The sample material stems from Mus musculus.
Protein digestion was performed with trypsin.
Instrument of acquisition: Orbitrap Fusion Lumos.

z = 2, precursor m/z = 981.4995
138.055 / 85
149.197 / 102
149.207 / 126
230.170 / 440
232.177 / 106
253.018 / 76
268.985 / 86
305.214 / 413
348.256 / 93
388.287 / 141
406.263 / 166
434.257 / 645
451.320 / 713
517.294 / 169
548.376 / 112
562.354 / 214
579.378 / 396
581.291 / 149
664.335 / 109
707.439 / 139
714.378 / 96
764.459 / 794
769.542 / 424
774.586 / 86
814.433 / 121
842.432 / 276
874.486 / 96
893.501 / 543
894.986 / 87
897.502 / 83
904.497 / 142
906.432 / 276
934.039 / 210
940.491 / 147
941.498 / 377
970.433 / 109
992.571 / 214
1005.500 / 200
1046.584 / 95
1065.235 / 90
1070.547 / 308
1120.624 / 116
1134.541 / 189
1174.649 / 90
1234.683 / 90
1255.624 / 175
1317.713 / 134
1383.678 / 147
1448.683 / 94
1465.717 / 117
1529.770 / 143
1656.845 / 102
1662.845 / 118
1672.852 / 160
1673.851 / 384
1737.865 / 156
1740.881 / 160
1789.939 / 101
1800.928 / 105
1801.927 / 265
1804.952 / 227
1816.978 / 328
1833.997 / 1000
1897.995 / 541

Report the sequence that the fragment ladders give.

The precursor, m/z 981.4995 with charge state 2+, has neutral mass 1960.984 Da.

y ions, from the C-terminus, starting at water plus a proton (19.018):
y1 451.320: +432.302 = K(+304.21)
y2 579.378: +128.058 = Q
y3 707.439: +128.061 = Q
y4 764.459: +57.020 = G
y5 893.501: +129.042 = E
y6 992.571: +99.070 = V
y7 1120.624: +128.053 = Q
y8 1234.683: +114.059 = N
End of the y ladder to MH+: 727.31 = a stretch of undetermined residues

The b ions, taken from the N-terminus, build up from a proton (1.007):
b1 434.257: +433.250 = E with the terminal +304.21
b2 581.291: +147.034 = M(+15.99)
b 970.433: +389.142 = a stretch of undetermined residues

Given the precursor mass, the b ion at 581.291 and the y ion at 1234.683 break bonds that are 147.03 apart: M(+15.99)

[TMTpro]-EM[Oxidation]M[Oxidation]NQVEGQQK[TMTpro], calculated mass 1960.984 Da, is the peptide that was matched.

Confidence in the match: almost certain, 99%
Peak identities: 451.320 (y1), 579.378 (y2), 707.439 (y3), 764.459 (y4), 893.501 (y5), 992.571 (y6), 1120.624 (y7), 1234.683 (y8), 434.257 (b1), 581.291 (b2), 970.433 (b5), 562.354 (y2-NH3), 1317.713 (y9-CH4SO), 517.294 (b2-CH4SO), 906.432 (b5-CH4SO), 1005.500 (b6-CH4SO), 1134.541 (b7-CH4SO), 406.263 (a1), 305.214 (whole tag)